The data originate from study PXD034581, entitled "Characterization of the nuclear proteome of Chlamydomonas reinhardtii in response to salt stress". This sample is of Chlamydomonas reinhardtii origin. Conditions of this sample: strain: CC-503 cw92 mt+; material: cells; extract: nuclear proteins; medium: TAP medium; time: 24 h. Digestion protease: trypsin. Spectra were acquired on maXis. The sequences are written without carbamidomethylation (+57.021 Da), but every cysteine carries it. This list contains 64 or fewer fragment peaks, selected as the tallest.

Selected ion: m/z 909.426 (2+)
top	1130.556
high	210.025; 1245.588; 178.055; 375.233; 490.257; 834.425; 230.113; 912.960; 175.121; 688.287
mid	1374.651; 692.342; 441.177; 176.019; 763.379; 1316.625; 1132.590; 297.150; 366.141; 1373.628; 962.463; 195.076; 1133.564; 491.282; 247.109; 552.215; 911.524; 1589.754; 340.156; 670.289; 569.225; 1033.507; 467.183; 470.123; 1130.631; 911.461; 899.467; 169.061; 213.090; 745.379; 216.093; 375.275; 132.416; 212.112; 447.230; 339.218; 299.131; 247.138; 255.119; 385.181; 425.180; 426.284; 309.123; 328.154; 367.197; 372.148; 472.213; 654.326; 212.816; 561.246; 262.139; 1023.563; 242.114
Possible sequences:
- TQGGTGADPAQAAAMDLSR [secure]
Modified residues: none
Formula: C72H120N24O29S
Bonds covered: 13 of 18
Protein match: DNA-directed RNA polymerase subunit (CHLRE_12g529600v5, A0A2K3D4R2)
Protein positions: 511-529
Peak identities:
175.121 → y1
213.090 → b2-NH3
230.113 → b2
375.233 → y3
490.257 → y4
670.289 → b8-H2O
688.287 → b8
692.342 → y6
745.379 → y7-H2O
763.379 → y7
834.425 → y8
962.463 → y9
1033.507 → y10
1130.556 → y11
1245.588 → y12
1316.625 → y13
1373.628 → y14